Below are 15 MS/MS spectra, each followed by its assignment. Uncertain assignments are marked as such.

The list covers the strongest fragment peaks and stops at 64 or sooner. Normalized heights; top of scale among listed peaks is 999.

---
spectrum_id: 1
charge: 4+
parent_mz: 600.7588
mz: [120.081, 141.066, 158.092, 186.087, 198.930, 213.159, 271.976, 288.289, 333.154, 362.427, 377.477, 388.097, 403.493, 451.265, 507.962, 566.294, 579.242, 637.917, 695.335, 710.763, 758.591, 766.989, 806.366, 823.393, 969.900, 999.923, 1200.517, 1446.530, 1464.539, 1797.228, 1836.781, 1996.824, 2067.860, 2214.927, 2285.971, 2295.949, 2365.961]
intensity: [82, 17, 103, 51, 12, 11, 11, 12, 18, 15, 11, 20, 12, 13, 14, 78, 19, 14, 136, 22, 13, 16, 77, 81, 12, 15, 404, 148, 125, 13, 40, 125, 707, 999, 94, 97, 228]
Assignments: 451.265 [y3 +YLR] | 566.294 [y4 +D] | 695.335 [y5 +E] | 823.393 [y6 +Q] | 1836.781 [y15] | 1996.824 [y16 +C(+57.02)] | 2067.860 [y17 +A] | 2214.927 [y18 +F] | 2285.971 [y19 +A] | 186.087 [b2 +NA] | 333.154 [b3 +F] | 1464.539 [b13] | 806.366 [y6-NH3] | 1446.530 [b13-H2O] | 158.092 [a2] | 120.081 [F immonium]
Suggested sequence: NAFAC(+57.02)FDEEAIGTIQEDYLR, carrying a calcium ion in place of two protons (+37.947 Da) at an undetermined site
Certainty: fairly confident
Lower-ranked matches: none in contention
Precursor neutral mass: 2399.006 Da

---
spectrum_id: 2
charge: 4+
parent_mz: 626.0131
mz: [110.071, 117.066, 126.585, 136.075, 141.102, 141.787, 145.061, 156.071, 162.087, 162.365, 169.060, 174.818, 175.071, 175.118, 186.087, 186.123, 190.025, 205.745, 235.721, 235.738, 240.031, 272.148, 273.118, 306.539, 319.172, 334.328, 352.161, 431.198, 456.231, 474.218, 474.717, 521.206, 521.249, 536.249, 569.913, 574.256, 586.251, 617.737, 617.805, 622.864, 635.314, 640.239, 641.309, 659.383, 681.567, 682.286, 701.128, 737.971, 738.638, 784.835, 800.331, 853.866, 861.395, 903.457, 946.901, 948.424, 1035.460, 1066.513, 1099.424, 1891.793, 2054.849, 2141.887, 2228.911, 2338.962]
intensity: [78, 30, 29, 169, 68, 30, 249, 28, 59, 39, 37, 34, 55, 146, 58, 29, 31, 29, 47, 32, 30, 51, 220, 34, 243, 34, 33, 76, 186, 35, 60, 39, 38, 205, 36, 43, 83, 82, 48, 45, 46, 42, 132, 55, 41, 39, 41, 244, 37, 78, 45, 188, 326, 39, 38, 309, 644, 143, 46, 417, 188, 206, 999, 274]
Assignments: 175.118 [y1 +R] | 319.172 [y3 +GS] | 456.231 [y4 +H] | 641.309 [y6 +GQ] | 861.395 [y8 +GY] | 431.198 [y8++] | 948.424 [y9 +S] | 474.717 [y9++] | 1035.460 [y10 +S] | 784.835 [y16++] | 1891.793 [y19 +GQ(+0.98)H] | 2054.849 [y20 +Y] | 2141.887 [y21 +S] | 2228.911 [y22 +S] | 145.061 [b2 +SG] | 273.118 [b3 +Q] | 2338.962 [y23-H2O] | 617.737 [b13-NH3++] | 117.066 [a2] | 175.071 [internal SS] | 186.087 [internal GQ] | 110.071 [H immonium] | 136.075 [Y immonium]
Suggested sequence: SGQSSYGQ(+0.98)HSSGSSQSSGYGQHGSR
Certainty: leaning
Lower-ranked matches: SGQSSYGQHSSGSSQ(+0.98)SSGYGQHGSR - doubtful
The site of the modification is ambiguous.
Protein: Filaggrin-2 (FLG2, Q5D862); Precursor neutral mass: 2500.023 Da

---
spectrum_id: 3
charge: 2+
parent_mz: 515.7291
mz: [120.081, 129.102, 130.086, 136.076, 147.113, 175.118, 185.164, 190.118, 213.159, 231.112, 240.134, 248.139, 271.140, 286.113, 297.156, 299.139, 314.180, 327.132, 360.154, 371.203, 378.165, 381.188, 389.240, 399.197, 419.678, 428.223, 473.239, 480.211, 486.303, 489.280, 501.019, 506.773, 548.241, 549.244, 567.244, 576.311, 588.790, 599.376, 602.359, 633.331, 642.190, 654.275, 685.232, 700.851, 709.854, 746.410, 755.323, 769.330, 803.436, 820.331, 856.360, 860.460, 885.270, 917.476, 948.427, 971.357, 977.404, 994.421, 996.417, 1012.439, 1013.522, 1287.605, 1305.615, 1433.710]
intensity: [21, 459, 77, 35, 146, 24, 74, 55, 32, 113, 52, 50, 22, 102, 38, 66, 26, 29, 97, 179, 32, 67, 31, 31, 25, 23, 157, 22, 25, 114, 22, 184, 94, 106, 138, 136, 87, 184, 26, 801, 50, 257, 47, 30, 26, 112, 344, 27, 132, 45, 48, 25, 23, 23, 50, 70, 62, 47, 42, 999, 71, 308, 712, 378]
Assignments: 147.113 [y1 +K] | 480.211 [y4 +S(+27.99)SM] | 567.244 [y5 +S] | 654.275 [y6 +S] | 755.323 [y7 +T] | 378.165 [y7++] | 129.102 [y1-H2O] | 130.086 [y1-NH3] | 360.154 [b3-NH3] | 248.139 [a2] | 120.081 [F immonium]
Suggested sequence: QFTSSS(+27.99)SMK
Certainty: tentative
Lower-ranked matches: QFTSSSS(+27.99)MK - tentative
The site of the modification is ambiguous.
Precursor neutral mass: 1029.444 Da

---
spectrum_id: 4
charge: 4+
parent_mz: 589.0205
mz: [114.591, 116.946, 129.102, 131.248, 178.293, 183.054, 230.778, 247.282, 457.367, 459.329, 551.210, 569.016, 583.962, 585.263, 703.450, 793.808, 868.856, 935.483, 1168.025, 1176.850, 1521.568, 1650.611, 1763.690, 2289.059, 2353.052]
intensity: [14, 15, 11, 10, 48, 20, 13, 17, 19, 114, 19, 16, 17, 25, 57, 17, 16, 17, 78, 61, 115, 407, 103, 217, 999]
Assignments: nothing assigned
Suggested sequence: no confident match
Precursor neutral mass: 2352.053 Da

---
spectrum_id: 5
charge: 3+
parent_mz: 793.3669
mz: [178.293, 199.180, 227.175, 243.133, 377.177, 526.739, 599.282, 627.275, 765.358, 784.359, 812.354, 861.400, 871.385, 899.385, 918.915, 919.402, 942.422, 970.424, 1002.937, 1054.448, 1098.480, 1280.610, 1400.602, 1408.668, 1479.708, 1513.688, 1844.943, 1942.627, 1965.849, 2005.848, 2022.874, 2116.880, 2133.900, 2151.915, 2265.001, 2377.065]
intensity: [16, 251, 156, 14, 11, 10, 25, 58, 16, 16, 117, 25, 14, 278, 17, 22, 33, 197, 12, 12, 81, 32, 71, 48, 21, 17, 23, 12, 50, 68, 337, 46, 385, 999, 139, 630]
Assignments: 377.177 [y3 +SS(+27.99)R] | 627.275 [y5 +SY] | 812.354 [y7 +GQ] | 899.385 [y8 +S] | 970.424 [y9 +A] | 1098.480 [y10 +Q] | 1400.602 [y13 +SSQ] | 1513.688 [y14 +L] | 861.400 [y16++ +AH] | 918.915 [y17++ +D] | 1965.849 [y18 +E] | 2022.874 [y19 +G] | 2151.915 [y20 +E] | 2265.001 [y21 +L] | 227.175 [b2 +LL] | 1280.610 [b12] | 1408.668 [b13 +Q] | 1479.708 [b14 +A] | 2005.848 [y19-NH3] | 1002.937 [y19-H2O++] | 2133.900 [y20-H2O] | 199.180 [a2] | 243.133 [internal LE]
Suggested sequence: LLEGEDAHLSSQQASGQSYSS(+27.99)R
Certainty: tentative
Lower-ranked matches: LLEGEDAHLSSQQASGQSYS(+27.99)SR - tentative
The site of the modification is ambiguous.
Protein: Keratin, type I cytoskeletal 16 (KRT16, P08779); Location: 420-441; Precursor neutral mass: 2377.079 Da

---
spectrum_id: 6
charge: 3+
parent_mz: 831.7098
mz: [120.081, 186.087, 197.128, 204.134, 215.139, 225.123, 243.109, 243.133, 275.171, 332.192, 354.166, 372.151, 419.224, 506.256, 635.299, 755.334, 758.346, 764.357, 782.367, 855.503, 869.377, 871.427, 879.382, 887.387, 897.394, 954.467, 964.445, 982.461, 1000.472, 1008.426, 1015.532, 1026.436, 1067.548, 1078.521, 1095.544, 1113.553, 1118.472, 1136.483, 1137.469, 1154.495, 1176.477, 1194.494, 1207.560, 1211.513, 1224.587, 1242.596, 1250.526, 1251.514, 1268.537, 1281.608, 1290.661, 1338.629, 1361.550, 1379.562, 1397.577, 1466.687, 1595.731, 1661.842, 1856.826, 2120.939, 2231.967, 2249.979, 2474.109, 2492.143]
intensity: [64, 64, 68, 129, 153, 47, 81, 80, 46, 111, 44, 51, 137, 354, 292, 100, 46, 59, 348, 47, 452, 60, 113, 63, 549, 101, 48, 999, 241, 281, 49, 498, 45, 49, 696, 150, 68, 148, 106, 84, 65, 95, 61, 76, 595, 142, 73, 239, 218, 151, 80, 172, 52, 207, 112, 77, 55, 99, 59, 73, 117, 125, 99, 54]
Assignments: nothing assigned
Suggested sequence: no confident match
Precursor neutral mass: 2492.108 Da

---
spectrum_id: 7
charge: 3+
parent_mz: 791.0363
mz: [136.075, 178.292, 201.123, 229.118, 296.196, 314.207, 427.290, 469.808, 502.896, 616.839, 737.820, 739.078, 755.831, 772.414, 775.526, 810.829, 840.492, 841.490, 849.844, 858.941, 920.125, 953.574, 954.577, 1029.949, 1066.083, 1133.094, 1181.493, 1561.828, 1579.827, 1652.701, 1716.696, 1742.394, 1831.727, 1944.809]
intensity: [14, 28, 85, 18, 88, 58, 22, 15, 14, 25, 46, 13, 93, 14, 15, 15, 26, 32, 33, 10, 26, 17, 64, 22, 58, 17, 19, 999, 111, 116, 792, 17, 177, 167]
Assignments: 1181.493 [y9] | 1716.696 [y14] | 1831.727 [y15 +D] | 1944.809 [y16 +L] | 201.123 [b2 +IS] | 314.207 [b3 +L] | 427.290 [b4 +L] | 1652.701 [y14-CH4SO] | 849.844 [y14-H2O++] | 296.196 [b3-H2O] | 229.118 [internal LD]
Suggested sequence: ISLLLDPGSFM(+15.99)ESDM(+31.99)FVEHR
Certainty: doubtful
Lower-ranked matches: none in contention
Precursor neutral mass: 2370.087 Da

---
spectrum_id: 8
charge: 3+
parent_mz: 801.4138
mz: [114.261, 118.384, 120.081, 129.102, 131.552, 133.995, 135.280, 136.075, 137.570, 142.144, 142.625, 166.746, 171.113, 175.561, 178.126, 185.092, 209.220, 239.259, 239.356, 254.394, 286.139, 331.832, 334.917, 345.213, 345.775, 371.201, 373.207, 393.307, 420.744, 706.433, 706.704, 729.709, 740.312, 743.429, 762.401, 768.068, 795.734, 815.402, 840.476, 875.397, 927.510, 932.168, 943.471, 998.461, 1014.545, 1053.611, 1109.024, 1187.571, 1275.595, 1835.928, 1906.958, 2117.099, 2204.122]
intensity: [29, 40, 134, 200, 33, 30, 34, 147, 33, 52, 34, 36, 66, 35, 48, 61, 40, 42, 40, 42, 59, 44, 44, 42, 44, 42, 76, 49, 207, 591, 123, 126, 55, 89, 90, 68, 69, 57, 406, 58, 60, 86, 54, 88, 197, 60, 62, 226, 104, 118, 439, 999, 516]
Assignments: 743.429 [y7] | 840.476 [y8 +P] | 420.744 [y8++] | 927.510 [y9 +S] | 1014.545 [y10 +S] | 1835.928 [y17] | 1906.958 [y18 +A] | 2117.099 [y20 +PL] | 2204.122 [y21 +S] | 286.139 [b3 +TPS] | 1275.595 [b12] | 129.102 [y1-H2O] | 171.113 [a2] | 795.734 [precursor-NH3+++] | 185.092 [internal PS]
Suggested sequence: TPSPLALEDTVELSSPPLSPTTK plus a sodium ion in place of a proton (+21.982 Da), site not determined
Certainty: tentative
Lower-ranked matches: none in contention
Precursor neutral mass: 2401.220 Da

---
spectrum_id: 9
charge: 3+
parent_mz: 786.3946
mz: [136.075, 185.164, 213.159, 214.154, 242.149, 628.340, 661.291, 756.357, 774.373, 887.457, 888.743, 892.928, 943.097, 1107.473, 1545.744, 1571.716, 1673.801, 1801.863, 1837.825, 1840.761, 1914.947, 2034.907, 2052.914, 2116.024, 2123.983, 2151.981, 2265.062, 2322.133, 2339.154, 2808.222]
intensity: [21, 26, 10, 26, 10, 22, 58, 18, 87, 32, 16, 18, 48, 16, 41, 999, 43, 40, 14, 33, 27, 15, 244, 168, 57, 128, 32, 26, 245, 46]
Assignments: 1545.744 [y14] | 1673.801 [y15 +Q] | 1801.863 [y16 +Q] | 1914.947 [y17 +L] | 2116.024 [y19 +SN] | 242.149 [b2 +QI] | 892.928 [y16-NH3++] | 214.154 [a2]
Suggested sequence: QISNLQQS(+27.99)ISDAEQRGENALK
Certainty: doubtful
Lower-ranked matches: QISNLQQSIS(+27.99)DAEQRGENALK - doubtful
The site of the modification is ambiguous.
Precursor neutral mass: 2356.162 Da

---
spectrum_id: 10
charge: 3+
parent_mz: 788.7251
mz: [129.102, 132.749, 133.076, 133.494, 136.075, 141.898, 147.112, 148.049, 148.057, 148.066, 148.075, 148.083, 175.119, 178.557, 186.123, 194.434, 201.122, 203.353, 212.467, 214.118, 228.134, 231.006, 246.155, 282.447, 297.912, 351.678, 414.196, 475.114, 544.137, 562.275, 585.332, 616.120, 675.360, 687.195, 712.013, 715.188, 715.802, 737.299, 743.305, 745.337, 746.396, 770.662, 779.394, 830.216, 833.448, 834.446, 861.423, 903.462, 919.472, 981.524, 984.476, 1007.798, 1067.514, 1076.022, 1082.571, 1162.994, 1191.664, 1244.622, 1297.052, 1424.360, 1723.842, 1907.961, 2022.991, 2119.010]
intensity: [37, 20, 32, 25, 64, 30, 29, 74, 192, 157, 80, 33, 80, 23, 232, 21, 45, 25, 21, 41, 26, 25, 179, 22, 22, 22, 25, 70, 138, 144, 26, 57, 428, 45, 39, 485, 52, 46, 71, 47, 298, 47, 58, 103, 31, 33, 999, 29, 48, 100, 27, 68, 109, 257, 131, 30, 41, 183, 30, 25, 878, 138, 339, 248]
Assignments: 175.119 [y1 +R] | 246.155 [y2 +A] | 1723.842 [y15] | 1907.961 [y17 +AI] | 2022.991 [y18 +D] | 1076.022 [y19++ +Q] | 214.118 [b2 +NV] | 2119.010 [b19] | 585.332 [y5-NH3] | 1067.514 [y19-NH3++] | 186.123 [a2] | 414.196 [internal VQDA]
Suggested sequence: NVQDAIADAEQRGEH(+57.02)ALKDAR
Certainty: doubtful
Lower-ranked matches: NVQDAIADAE(+57.02)QRGEHALKDAR - doubtful; NVQDAIADAEQRGE(+57.02)HALKDAR - doubtful
The site of the modification is ambiguous.
Precursor neutral mass: 2363.153 Da

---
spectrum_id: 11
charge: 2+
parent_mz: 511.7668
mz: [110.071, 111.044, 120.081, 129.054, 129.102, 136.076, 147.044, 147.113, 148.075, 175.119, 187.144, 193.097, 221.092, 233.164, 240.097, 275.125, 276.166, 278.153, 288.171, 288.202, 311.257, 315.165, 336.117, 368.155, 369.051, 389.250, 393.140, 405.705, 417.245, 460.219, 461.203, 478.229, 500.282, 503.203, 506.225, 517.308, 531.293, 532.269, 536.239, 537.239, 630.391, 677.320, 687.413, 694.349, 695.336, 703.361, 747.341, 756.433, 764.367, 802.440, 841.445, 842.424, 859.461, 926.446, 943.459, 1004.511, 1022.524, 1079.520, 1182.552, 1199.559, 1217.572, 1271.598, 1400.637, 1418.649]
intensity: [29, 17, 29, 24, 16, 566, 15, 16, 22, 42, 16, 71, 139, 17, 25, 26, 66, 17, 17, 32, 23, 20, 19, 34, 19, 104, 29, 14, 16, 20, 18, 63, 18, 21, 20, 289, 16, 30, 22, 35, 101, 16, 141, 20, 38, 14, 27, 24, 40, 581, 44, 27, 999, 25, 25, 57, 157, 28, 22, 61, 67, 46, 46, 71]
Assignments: 175.119 [y1 +R] | 802.440 [y6] | 859.461 [y7 +G] | 221.092 [b2 +YG] | 841.445 [y7-H2O] | 193.097 [a2] | 1022.524 [precursor] | 136.076 [Y immonium]
Suggested sequence: YGVEKDK(+27.99)R
Certainty: tentative
Lower-ranked matches: YGVEK(+27.99)DKR - doubtful; YGSDLQAIR - doubtful
Precursor neutral mass: 1021.519 Da

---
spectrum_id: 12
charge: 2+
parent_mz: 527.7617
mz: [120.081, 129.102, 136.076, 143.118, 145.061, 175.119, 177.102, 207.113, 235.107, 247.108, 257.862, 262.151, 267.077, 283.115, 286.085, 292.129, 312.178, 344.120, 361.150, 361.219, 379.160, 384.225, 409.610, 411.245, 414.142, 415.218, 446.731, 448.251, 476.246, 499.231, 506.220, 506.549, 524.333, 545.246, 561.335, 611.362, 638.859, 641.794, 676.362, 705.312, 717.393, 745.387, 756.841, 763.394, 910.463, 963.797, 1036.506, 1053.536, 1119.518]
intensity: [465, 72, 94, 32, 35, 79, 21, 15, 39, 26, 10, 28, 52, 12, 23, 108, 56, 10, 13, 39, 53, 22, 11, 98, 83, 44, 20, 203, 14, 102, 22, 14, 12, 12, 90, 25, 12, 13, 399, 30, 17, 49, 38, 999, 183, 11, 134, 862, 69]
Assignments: 175.119 [y1 +R] | 262.151 [y2 +S] | 361.219 [y3 +V] | 448.251 [y4 +S] | 561.335 [y5 +I] | 676.362 [y6 +S(+27.99)] | 763.394 [y7 +S] | 910.463 [y8 +F] | 145.061 [b2 +SG] | 292.129 [b3 +F] | 379.160 [b4 +S] | 745.387 [y7-H2O] | 446.731 [y8-H2O++] | 361.150 [b4-H2O] | 207.113 [internal FS-CO] | 235.107 [internal FS] | 415.218 [internal S(+27.99)ISV] | 120.081 [F immonium]
Suggested sequence: SGFSS(+27.99)ISVSR
Certainty: fairly confident
Lower-ranked matches: none in contention
Protein: Keratin, type II cytoskeletal 6B (KRT6B, P04259); Location: 31-40; Precursor neutral mass: 1053.509 Da

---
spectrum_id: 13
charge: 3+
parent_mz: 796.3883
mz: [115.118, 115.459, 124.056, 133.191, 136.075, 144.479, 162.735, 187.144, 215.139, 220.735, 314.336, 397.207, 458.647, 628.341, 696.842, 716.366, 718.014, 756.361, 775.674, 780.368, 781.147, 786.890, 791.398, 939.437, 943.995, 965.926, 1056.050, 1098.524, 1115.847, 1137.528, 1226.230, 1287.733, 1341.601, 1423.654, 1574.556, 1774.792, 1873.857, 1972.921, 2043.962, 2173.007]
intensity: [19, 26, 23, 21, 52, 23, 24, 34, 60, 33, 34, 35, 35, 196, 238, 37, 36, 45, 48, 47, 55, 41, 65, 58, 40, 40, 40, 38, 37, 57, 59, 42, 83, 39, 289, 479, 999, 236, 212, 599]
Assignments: 1137.528 [y20++]
Suggested sequence: INRIMGFHRPGSGSEEENQTK
Certainty: doubtful
Lower-ranked matches: none in contention
Precursor neutral mass: 2386.143 Da

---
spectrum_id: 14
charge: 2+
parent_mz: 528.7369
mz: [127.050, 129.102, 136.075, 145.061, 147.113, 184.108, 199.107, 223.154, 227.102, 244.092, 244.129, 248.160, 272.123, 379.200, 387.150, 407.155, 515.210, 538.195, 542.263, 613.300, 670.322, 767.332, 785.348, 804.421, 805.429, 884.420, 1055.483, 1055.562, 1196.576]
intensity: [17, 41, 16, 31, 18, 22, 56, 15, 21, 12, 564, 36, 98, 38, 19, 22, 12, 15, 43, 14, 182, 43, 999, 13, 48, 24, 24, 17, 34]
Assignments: 147.113 [y1 +K] | 248.160 [y2 +T] | 379.200 [y3 +M] | 542.263 [y4 +Y] | 613.300 [y5 +A] | 670.322 [y6 +G] | 785.348 [y7 +D] | 884.420 [y8 +V] | 272.123 [b2 +(+57.02)-DV] | 387.150 [b3 +D] | 515.210 [b5 +GA] | 129.102 [y1-H2O] | 767.332 [y7-H2O] | 145.061 [a1] | 244.129 [a2] | 244.092 [internal DGA] | 407.155 [internal DGAY] | 136.075 [Y immonium]
Suggested sequence: (+57.02)-DVDGAYMTK
Certainty: leaning
Lower-ranked matches: D(+57.02)VDGAYMTK - doubtful
The site of the modification is ambiguous.
Protein: Keratin, type II cytoskeletal 1 (KRT1, P04264); Location: 290-298; Precursor neutral mass: 1055.459 Da

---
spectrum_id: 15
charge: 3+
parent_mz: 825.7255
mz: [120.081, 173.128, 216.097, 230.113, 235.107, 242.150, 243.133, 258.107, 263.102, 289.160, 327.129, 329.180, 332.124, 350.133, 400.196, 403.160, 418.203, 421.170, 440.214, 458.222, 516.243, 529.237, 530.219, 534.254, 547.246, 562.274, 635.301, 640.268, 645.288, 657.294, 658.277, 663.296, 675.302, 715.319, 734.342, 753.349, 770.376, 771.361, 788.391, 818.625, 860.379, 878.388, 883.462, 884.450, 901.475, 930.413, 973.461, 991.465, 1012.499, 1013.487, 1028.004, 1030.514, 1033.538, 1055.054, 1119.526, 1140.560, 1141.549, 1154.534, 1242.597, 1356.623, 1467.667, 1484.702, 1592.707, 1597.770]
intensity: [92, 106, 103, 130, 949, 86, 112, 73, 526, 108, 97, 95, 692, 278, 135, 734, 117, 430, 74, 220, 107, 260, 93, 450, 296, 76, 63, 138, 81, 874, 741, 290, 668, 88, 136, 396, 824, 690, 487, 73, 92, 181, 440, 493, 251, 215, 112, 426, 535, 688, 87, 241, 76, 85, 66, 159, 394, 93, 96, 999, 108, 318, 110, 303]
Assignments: nothing assigned
Suggested sequence: none found
Precursor neutral mass: 2474.155 Da

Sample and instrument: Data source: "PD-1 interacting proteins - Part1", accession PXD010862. Biological source: Mus musculus. The study identifies proteins interacting with the coinhibitory receptor PD-1 in primary mouse CD4+ effector T cells by affinity purification of endogenously Twin-Strep-tagged PD-1 followed by mass spectrometry. Cells from PD-1-OST knock-in mice and from wild-type control mice were left unstimulated or treated with pervanadate for 2, 5 or 15 min, in three independent biological replicates. Digest: trypsin. Which instrument? Orbitrap Fusion Lumos. Peaks come from MaxQuant's processed lists, in which most multiply charged fragments are given as 1+.